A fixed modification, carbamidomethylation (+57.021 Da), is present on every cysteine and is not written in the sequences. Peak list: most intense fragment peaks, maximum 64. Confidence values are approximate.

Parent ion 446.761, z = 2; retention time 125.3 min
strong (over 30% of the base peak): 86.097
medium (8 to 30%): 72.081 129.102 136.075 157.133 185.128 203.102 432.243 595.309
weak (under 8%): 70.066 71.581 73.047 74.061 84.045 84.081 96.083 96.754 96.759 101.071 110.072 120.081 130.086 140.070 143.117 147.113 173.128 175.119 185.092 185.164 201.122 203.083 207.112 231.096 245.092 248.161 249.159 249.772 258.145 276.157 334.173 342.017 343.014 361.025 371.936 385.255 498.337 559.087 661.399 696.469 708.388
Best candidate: LALYGVEK, near certain, 99%
Modified residues: none
Molecular formula: C42H69N9O12
Calculated mass: 891.5066 Da
Matched intensity: 70%
Bond coverage: 5 of 7
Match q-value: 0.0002
From protein: FERM domain-containing protein (TRIADDRAFT_64069, B3S275)
Location: 155-162
Measured neutral mass: 891.507 Da
Order not fixed by the main ion series: L1-A2, G5-V6
Annotated peaks:
- 72.081: Imm-V
- 84.045: Imm-E-H2O
- 84.081: Imm-K-NH3
- 86.097: Imm-L/I
- 129.102: y1-H2O+
- 130.086: y1-NH3+
- 136.075: Imm-Y
- 147.113: y1+
- 157.133: a2+
- 185.128: b2+
- 258.145: y2-H2O+
- 276.157: y2+
- 334.173: int. LYG
- 432.243: y4+
- 595.309: y5+
- 708.388: y6+

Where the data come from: The sample was taken from Trichoplax sp. H2. Sample details: material: whole animals. Proteins were digested with trypsin. Note that the data were acquired on Q Exactive with HCD fragmentation.